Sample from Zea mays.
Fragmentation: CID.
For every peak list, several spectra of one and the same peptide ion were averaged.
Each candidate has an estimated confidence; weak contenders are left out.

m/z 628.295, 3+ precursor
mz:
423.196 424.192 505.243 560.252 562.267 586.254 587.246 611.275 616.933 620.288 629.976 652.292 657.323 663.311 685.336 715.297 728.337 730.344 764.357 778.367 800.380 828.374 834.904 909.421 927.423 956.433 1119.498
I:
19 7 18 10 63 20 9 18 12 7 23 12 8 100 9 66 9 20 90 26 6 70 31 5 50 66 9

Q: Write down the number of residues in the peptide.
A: Its length is 16 residues.

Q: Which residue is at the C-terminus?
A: It is arginine (R).

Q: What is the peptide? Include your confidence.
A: DGHIYELQYTTGSGWR [almost certain]

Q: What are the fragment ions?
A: 423.196 b4 | 424.192 b4 iso1 | 505.243 y4 | 560.252 b9++ | 562.267 y5 | 586.254 b5 | 652.292 b11-H2O++ | 663.311 y6 | 715.297 b6 | 764.357 y7 | 778.367 y13-H2O++ | 800.380 a7 | 828.374 b7 | 909.421 y8-H2O | 927.423 y8 | 956.433 b8 | 1119.498 b9

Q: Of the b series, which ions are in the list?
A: b4, b5, b6, b7, b8 and b9.

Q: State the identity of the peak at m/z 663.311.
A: The peak at m/z 663.311 is y6: the last 6 residues (TGSGWR), charge 1+.

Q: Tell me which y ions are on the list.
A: y4, y5, y6, y7 and y8.